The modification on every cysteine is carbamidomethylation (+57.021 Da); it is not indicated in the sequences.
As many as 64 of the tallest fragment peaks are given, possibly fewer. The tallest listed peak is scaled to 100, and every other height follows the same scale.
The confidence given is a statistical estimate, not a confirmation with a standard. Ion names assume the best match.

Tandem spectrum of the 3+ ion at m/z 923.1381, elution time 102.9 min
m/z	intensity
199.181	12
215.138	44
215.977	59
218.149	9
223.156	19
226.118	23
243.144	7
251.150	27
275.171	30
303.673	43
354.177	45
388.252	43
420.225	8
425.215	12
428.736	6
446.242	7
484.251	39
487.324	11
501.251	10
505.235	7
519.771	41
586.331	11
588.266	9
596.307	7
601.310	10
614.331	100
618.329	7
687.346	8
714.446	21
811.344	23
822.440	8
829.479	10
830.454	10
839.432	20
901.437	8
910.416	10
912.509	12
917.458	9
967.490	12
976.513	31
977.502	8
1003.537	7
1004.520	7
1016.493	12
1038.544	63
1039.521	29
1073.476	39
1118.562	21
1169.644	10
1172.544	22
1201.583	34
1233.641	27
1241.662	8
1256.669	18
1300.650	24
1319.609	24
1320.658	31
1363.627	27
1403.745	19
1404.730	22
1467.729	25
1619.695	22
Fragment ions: [(218.149, "y_2"), (275.171, "y_3"), (388.252, "y_4"), (487.324, "y_5"), (714.446, "y_7"), (829.479, "y_8"), (976.513, "y_9"), (1233.641, "y_12"), (1320.658, "y_13"), (1467.729, "y_14"), (251.150, "b_2"), (501.251, "b_4"), (614.331, "b_5"), (839.432, "b_7"), (420.225, "b_7^2"), (967.490, "b_8"), (484.251, "b_8^2"), (1038.544, "b_9"), (519.771, "b_9^2"), (1201.583, "b_10"), (601.310, "b_10^2"), (1300.650, "b_11"), (912.509, "y_9-CH4SO"), (1169.644, "y_12-CH4SO"), (1403.745, "y_14-CH4SO"), (223.156, "a_2"), (586.331, "a_5"), (917.458, "p-NH3^3"), (226.118, "int PQ"), (354.177, "int PQQ"), (425.215, "int PQQA"), (687.346, "int PQQAYV")]
Possible peptides:
#1 HISYLPQQAYVFSGSIM(ox)DNLVLGAK | high
Modifications: oxidation on M17
Formula: C126H195N31O37S
Precursor error: -4.6 ppm
Cleavages seen: 17 of 24
Source protein: Peptide cleavage/export ABC transporter (IGS65_006450, A0AAX1K0V4)
Likely interfering peptide: IIGNEFVYVFDDEASK [z=2] - y_7 811.344, y_8 910.416, y_9 1073.476, y_10 1172.544, y_11 1319.609

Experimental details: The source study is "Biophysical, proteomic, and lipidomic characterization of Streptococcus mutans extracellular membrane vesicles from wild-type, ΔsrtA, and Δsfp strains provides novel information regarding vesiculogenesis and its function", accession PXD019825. The biological source of the sample is Streptococcus mutans serotype C. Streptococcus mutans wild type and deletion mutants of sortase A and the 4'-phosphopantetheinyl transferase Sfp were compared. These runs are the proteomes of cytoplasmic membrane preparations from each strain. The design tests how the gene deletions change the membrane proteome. Experimental condition: material: cytoplasmic membrane; medium: Terleckyj defined medium; genotype: wild type. Digestion was done with trypsin. The mass spectrometer used for acquisition was Q Exactive HF.